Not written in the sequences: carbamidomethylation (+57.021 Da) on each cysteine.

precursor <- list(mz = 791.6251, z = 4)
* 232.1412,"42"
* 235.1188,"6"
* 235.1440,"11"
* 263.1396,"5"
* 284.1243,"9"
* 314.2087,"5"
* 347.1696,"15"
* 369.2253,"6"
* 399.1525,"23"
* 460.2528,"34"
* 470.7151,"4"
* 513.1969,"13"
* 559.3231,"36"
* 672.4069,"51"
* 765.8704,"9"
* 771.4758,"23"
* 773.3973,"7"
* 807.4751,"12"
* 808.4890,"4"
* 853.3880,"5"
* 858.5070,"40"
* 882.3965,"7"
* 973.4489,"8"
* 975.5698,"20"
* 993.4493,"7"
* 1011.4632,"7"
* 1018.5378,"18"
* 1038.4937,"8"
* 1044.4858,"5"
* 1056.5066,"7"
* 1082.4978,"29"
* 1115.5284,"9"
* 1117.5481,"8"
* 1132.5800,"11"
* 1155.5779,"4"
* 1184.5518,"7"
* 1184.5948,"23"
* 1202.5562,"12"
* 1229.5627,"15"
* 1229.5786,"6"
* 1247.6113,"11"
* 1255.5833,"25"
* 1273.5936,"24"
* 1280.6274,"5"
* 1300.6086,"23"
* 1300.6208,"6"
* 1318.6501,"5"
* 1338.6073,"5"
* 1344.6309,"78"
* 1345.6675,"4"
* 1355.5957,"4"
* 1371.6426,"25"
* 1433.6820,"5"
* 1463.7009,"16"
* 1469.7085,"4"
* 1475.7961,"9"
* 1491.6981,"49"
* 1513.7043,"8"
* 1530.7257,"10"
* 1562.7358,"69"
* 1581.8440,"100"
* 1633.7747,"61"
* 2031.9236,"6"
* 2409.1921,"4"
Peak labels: y(2) at 232.1412 | y(3) at 347.1696 | y(4) at 460.2528 | y(5) at 559.3231 | y(6) at 672.4069 | y(7) at 771.4758 | y(8) at 858.5070 | y(9) at 1018.5378 | y(10) at 1132.5800 | y(11) at 1247.6113 | y(12) at 1318.6501 | y(13) at 1433.6820 | y(14) at 1530.7257 | y(14)^2+ at 765.8704 | b(2) at 263.1396 | b(8) at 973.4489 | b(9) at 1044.4858 | b(10) at 1115.5284 | b(11) at 1202.5562 | b(12) at 1273.5936 | b(13) at 1344.6309 | b(14) at 1491.6981 | b(15) at 1562.7358 | b(16) at 1633.7747 | b(20) at 2031.9236 | y(14)-NH3 at 1513.7043 | b(11)-H2O at 1184.5518 | b(12)-H2O at 1255.5833 | a(2) at 235.1440 | a(14) at 1463.7009 | PH internal at 235.1188 | APD internal at 284.1243 | PDAD internal at 399.1525 | PDADN internal at 513.1969
Best candidate: YVPHHMAHAASAAFAAPDADNCSVLVLDGR
Confidence: 0.99
Modified residues: only the fixed ones
Formula: C137H207N41O42S2
Precursor mass error: -1.6 ppm
Cleavages seen: 22 of 29
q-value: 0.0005
From protein: Decarbamoylnovobiocin carbamoyltransferase (novN, A0ABY3YVV6)
Location: 121-150

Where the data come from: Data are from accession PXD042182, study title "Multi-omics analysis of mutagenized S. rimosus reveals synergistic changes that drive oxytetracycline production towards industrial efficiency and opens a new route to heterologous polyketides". Species of origin: Streptomyces rimosus subsp. rimosus. Conditions of this sample: material: cells. The protease used was trypsin. Instrument for these spectra: Q Exactive HF. Multiply charged fragments may be listed at their singly charged m/z, since the data were charge-deconvoluted.